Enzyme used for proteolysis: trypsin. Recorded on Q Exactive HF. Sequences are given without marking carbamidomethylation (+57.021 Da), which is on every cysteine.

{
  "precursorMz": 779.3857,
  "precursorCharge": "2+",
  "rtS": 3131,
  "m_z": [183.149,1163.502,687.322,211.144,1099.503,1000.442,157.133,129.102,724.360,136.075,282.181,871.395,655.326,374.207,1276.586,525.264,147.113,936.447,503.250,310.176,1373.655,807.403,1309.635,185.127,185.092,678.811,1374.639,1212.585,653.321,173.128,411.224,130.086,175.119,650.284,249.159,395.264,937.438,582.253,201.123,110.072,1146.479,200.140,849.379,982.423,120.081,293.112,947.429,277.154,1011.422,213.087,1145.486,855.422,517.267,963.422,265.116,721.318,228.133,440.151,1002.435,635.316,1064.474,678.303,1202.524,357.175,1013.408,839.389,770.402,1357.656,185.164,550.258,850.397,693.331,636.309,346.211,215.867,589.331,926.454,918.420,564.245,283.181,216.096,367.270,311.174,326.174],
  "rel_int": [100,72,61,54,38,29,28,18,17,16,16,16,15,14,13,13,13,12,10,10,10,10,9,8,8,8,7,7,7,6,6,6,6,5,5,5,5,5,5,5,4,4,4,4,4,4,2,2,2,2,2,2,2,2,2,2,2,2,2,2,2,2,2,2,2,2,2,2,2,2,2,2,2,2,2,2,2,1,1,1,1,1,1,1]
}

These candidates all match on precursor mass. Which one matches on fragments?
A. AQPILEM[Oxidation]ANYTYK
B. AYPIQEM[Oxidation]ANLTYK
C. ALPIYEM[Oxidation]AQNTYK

C. The b and y ions that match come to 3 for A, 4 for B and 15 for C.

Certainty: confident, 99%
Assignments: 129.102 y1-H2O | 130.086 y1-NH3 | 136.075 Y immonium | 147.113 y1 | 157.133 a2 | 183.149 internal LP-CO | 185.127 b2 | 211.144 internal LP | 216.096 internal NT | 249.159 internal IY-CO | 265.116 internal TY | 277.154 internal IY | 282.181 b3 | 293.112 internal YE | 310.176 y2 | 367.270 a4 | 374.207 internal PIY | 395.264 b4 | 411.224 y3 | 440.151 internal YEM[Oxidation] | 503.250 internal PIYE | 525.264 y4 | 550.258 y9-CH4SO++ | 582.253 y9++ | 635.316 y5-H2O | 650.284 internal PIYEM[Oxidation] | 653.321 y5 | 655.326 y11-CH4SO++ | 678.811 y11-NH3++ | 687.322 y11++ | 721.318 internal PIYEM[Oxidation]A | 724.360 y6 | 770.402 b7-CH4SO | 807.403 y7-CH4SO | 871.395 y7 | 936.447 y8-CH4SO | 982.423 y8-H2O | 1000.442 y8 | 1099.503 y9-CH4SO | 1145.486 y9-H2O | 1146.479 y9-NH3 | 1163.502 y9 | 1212.585 y10-CH4SO | 1276.586 y10 | 1309.635 y11-CH4SO